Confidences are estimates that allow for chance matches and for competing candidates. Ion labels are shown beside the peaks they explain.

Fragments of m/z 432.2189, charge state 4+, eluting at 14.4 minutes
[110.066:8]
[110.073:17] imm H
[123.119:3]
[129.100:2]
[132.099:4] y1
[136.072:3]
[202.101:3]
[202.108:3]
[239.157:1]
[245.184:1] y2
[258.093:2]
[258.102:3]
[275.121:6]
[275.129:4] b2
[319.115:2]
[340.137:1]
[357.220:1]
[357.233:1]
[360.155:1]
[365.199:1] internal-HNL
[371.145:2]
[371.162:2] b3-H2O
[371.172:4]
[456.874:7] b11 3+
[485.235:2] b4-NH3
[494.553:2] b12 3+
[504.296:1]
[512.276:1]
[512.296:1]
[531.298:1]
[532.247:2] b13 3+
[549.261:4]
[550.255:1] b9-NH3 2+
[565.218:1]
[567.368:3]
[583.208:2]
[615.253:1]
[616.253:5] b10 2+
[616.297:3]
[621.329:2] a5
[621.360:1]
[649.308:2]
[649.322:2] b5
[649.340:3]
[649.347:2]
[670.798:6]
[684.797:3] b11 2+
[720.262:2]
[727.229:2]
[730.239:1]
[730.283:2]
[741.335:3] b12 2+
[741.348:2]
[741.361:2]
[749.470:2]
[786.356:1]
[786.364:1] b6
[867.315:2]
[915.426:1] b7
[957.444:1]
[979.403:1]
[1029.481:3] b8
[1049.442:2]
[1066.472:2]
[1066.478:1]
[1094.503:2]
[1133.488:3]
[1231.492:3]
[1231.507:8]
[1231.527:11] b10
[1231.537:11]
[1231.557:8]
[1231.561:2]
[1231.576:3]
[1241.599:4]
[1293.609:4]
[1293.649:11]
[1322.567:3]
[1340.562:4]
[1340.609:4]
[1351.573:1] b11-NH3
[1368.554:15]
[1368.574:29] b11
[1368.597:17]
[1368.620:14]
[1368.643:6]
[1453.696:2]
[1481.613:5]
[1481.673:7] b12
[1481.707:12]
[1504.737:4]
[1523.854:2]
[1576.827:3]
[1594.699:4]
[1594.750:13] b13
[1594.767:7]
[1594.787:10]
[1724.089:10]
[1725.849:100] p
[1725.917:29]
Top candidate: HHNLFHENSDHIIL
How sure: very high, 99%
PTMs: none | Elemental formula: C77H112N24O22 | Precursor error: +4.7 ppm | Bonds covered: 9 of 13 | Measured neutral mass: 1724.846 Da | Stretches of unproven order: N3-F5, S9-D10

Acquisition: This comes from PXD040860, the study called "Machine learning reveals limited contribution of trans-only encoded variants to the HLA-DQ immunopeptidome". Taxon: Homo sapiens. The sample: run type: fraction series; strain: IHW09063; material: HLA-homozygous B lymphoblastoid cells; medium: RPMI with 15% fetal bovine serum and sodium pyruvate; extract: HLA-DQ-bound peptides (SPVL3 antibody affinity eluate); fraction: RP-HPLC fraction 21. The analysis was done without digesting the sample with a protease. The instrument was TripleTOF 5600.